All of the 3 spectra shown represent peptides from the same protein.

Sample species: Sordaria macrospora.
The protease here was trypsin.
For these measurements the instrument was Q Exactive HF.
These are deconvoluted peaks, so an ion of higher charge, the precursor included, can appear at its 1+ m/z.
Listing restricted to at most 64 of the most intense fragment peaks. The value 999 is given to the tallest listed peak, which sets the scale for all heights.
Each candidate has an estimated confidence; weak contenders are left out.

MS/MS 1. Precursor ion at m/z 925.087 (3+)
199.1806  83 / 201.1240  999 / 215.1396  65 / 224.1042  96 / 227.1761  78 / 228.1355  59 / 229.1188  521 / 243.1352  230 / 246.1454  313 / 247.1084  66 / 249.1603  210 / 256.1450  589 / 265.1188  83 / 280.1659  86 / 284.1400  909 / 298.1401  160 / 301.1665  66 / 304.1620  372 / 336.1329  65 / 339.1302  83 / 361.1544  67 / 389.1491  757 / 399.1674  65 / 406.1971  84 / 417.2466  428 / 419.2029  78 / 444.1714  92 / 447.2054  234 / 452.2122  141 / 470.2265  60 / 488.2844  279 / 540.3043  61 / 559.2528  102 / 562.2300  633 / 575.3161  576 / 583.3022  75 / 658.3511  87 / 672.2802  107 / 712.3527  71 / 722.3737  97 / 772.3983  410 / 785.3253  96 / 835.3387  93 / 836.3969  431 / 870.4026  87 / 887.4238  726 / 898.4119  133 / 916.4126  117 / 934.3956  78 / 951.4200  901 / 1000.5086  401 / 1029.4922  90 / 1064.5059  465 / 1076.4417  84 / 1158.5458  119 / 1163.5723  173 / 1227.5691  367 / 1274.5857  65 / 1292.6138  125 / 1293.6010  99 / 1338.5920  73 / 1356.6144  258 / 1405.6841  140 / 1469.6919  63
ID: DLC[Carbamidomethyl]PWYDGPSLLEYLDNM[Oxidation]SALER [firm, 99%]
Peak labels:
- 199.18: internal LL-CO
- 201.12: a2
- 215.14: internal LE-CO
- 227.18: internal LL
- 229.12: b2
- 243.14: internal LE
- 256.15: internal PW-CO
- 284.14: internal PW
- 304.16: y2
- 361.15: a3
- 389.15: b3
- 406.20: internal LEY
- 417.25: y3
- 444.17: internal C[Carbamidomethyl]PW
- 447.21: internal PWY
- 488.28: y4
- 540.30: internal PSLLE
- 562.23: internal PWYD
- 575.32: y5
- 658.35: y6-CH4SO
- 672.28: b5
- 772.40: y7-CH4SO
- 835.34: b6
- 836.40: y7
- 887.42: y8-CH4SO
- 934.40: y8-NH3
- 951.42: y8
- 1000.51: y9-CH4SO
- 1064.51: y9
- 1163.57: y10-CH4SO
- 1227.57: y10
- 1292.61: y11-CH4SO
- 1338.59: y11-H2O
- 1356.61: y11
- 1469.69: y12

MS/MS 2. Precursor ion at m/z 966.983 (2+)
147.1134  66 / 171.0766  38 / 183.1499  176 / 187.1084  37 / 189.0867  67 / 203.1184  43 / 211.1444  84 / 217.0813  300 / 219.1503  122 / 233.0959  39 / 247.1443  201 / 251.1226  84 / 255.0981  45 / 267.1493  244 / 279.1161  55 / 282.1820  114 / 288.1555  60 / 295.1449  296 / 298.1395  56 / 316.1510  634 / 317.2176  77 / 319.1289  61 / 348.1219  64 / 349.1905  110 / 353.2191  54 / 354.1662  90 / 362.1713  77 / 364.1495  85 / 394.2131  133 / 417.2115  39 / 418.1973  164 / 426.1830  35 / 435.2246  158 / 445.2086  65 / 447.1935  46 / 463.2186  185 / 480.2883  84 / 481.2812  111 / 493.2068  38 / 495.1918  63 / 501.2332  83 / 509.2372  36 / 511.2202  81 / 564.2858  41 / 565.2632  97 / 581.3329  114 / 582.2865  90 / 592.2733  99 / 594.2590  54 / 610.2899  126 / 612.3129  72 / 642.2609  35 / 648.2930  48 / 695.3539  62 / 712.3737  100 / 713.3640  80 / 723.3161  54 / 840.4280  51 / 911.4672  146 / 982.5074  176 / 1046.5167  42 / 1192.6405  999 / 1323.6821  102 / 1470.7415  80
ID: TDVFFMPIAAQMTYGIK [firm, 99%]
Peak labels:
- 147.11: y1
- 183.15: internal PI-CO
- 189.09: a2
- 211.14: internal PI
- 217.08: b2
- 219.15: internal VF-CO
- 233.10: internal MT
- 247.14: internal VF
- 251.12: internal FM-CO
- 267.15: internal FF-CO
- 279.12: internal FM
- 282.18: internal PIA
- 288.16: a3
- 295.14: internal FF
- 298.14: b3-H2O
- 316.15: b3
- 317.22: y3
- 353.22: internal PIAA
- 362.17: internal DVF
- 394.21: internal VFF
- 426.18: internal FFM
- 435.22: a4
- 445.21: b4-H2O
- 463.22: b4
- 480.29: y4
- 481.28: internal PIAAQ
- 509.24: internal DVFF
- 581.33: y5
- 592.27: b5-H2O
- 610.29: b5
- 695.35: y6-NH3
- 712.37: y6
- 723.32: b6-H2O
- 840.43: y7
- 911.47: y8
- 982.51: y9
- 1192.64: y11
- 1323.68: y12
- 1470.74: y13

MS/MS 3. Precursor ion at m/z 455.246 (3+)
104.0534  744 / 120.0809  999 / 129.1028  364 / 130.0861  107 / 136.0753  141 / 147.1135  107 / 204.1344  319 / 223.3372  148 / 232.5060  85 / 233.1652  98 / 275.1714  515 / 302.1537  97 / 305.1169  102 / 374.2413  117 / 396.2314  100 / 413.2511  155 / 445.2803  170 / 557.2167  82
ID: KVNAPFMMAVAGK [firm, 99%]
Peak labels:
- 104.05: immonium M
- 120.08: immonium F
- 129.10: y1-H2O
- 130.09: y1-NH3
- 147.11: y1
- 204.13: y2
- 275.17: y3
- 302.15: internal MAV
- 374.24: y4
- 413.25: b4
- 445.28: y5

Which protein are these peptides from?
Elongation factor 1-alpha (SMACR_03426, A0A8S8ZCE2).

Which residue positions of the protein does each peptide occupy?
TDVFFMPIAAQMTYGIK (481-497), DLCPWYDGPSLLEYLDNMSALER (503-525), KVNAPFMMAVAGK (526-538).

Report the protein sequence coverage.
53 of 733 residues; coverage 7%.